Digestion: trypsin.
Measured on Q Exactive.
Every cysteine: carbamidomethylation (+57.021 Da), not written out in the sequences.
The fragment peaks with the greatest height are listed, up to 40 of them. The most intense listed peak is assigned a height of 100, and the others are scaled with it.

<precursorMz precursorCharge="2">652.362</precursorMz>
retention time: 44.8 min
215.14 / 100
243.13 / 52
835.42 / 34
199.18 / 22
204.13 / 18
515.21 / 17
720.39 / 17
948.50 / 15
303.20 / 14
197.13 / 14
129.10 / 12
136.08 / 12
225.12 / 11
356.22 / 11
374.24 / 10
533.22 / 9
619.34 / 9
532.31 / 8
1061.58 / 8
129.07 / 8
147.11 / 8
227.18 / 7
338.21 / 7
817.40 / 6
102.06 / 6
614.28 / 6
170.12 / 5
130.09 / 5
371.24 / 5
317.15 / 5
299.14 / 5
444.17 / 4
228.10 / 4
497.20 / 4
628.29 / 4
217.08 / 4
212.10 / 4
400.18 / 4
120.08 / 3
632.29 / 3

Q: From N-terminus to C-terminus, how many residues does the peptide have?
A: 13 residues long.

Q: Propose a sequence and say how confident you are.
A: EILIDTSGTAVGK [very strong]

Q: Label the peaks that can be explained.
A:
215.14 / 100 a2
243.13 / 52 b2
835.42 / 34 y9
199.18 / 22 internal-IL-CO
204.13 / 18 y2
515.21 / 17 unknown
720.39 / 17 y8
948.50 / 15 y10
303.20 / 14 y3
197.13 / 14 unknown
129.10 / 12 y1-H2O
136.08 / 12 unknown
225.12 / 11 b2-H2O
356.22 / 11 b3
374.24 / 10 y4
533.22 / 9 unknown
619.34 / 9 y7
532.31 / 8 y6
1061.58 / 8 y11
129.07 / 8 unknown
147.11 / 8 y1
227.18 / 7 internal-IL
338.21 / 7 b3-H2O
817.40 / 6 y9-H2O
102.06 / 6 a1
614.28 / 6 unknown
170.12 / 5 unknown
130.09 / 5 y1-NH3
371.24 / 5 unknown
317.15 / 5 internal-SGTA
299.14 / 5 unknown
444.17 / 4 unknown
228.10 / 4 unknown
497.20 / 4 unknown
628.29 / 4 unknown
217.08 / 4 internal-DT
212.10 / 4 unknown
400.18 / 4 unknown
120.08 / 3 unknown
632.29 / 3 unknown

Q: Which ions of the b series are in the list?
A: b2 and b3.